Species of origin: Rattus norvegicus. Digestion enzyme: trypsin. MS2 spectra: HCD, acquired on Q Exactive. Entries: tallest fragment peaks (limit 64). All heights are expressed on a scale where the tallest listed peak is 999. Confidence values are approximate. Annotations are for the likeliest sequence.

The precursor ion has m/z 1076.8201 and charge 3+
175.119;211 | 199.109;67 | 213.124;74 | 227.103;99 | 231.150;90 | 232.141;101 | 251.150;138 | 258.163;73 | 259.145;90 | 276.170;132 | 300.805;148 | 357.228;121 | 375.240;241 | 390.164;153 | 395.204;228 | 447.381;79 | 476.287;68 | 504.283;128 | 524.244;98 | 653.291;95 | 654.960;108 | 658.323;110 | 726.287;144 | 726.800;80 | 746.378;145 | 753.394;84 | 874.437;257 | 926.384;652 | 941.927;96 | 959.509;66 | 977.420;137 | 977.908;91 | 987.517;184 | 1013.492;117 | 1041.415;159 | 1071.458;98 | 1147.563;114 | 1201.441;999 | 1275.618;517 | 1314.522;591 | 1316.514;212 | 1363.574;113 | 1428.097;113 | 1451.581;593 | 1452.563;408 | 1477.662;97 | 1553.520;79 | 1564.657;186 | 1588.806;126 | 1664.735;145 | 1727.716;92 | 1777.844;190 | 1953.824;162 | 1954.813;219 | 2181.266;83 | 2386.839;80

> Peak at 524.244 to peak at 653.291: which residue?
Taking the difference yields 129.047, in agreement with glutamate (E), residue mass 129.043.

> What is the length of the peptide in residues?
27 residues.

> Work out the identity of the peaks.
175.119 y1 | 232.141 y2 | 395.204 y3 | 524.244 y4 | 653.291 y5 | 926.384 y8 | 1041.415 y9 | 1201.441 y10 | 1314.522 y11 | 1451.581 y12 | 726.287 y12^2+ | 1564.657 y13 | 1727.716 y14 | 1953.824 y16 | 977.420 y16^2+ | 276.170 b2 | 375.240 b3 | 504.283 b4 | 746.378 b7 | 874.437 b8 | 987.517 b9 | 1147.563 b10 | 1275.618 b11 | 1777.844 b15 | 258.163 b2-H2O | 259.145 b2-NH3 | 357.228 b3-H2O | 658.323 b6-NH3 | 476.287 a4 | 199.109 int. PE-CO | 227.103 int. PE | 251.150 int. IH | 390.164 int. PEY | 753.394 int. PEYIHI | 1954.813 y16 isotope

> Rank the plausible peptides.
{"KFVEGNAQLC[Carbamidomethyl]QPEYIHIC[Carbamidomethyl]DGSEEEYGR": "99%"}

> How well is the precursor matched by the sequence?
With a calculated m/z of 1076.8169, the error comes to +3.0 ppm.